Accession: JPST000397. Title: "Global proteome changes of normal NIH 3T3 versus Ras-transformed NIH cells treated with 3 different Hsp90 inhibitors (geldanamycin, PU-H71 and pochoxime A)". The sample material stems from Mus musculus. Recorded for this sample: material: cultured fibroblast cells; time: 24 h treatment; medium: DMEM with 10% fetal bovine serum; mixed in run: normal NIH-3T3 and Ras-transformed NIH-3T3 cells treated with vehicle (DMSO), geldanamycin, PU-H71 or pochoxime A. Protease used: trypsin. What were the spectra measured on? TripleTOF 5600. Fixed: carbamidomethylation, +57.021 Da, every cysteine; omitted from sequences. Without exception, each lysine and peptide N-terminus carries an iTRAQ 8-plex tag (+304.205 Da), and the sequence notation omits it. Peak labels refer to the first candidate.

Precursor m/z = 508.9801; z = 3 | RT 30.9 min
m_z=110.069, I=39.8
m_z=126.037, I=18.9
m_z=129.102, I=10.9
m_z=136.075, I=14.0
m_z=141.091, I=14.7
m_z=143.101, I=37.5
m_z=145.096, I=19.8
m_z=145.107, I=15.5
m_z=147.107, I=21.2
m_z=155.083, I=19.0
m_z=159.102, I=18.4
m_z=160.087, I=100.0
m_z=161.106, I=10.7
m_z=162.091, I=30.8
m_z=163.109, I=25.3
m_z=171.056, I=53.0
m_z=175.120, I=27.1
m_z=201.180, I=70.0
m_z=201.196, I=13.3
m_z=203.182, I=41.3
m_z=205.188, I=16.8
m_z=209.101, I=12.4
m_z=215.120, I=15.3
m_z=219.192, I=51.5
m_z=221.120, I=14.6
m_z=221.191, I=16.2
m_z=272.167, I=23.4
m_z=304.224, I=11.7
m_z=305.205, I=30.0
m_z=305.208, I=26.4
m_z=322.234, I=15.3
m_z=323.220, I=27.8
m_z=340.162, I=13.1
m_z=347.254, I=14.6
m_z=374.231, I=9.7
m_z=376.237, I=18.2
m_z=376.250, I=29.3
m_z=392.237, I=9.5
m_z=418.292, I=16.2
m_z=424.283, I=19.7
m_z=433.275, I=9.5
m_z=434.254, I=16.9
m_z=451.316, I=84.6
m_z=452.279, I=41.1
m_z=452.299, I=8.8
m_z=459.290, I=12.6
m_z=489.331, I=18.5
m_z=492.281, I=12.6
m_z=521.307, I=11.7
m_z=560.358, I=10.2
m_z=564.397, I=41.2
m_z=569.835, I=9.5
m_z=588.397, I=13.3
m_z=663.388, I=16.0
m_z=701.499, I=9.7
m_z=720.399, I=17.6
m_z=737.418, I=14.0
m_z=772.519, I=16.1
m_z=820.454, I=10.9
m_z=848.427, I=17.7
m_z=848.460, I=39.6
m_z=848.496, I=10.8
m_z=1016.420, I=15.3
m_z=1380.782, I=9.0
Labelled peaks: 424.283 = a1+, 451.316 = y1+, 452.279 = b1+, 564.397 = y2+, 663.388 = b4+, 720.399 = b5+, 848.460 = b6+
Rank 1: FGPGGQLLK
Probability correct: 0.99
Formula: C57[13C]14H117N17[15N]2O17
Monoisotopic mass: 1523.9285 Da
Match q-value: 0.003
Species: Mus musculus
Measured neutral mass: 1523.918 Da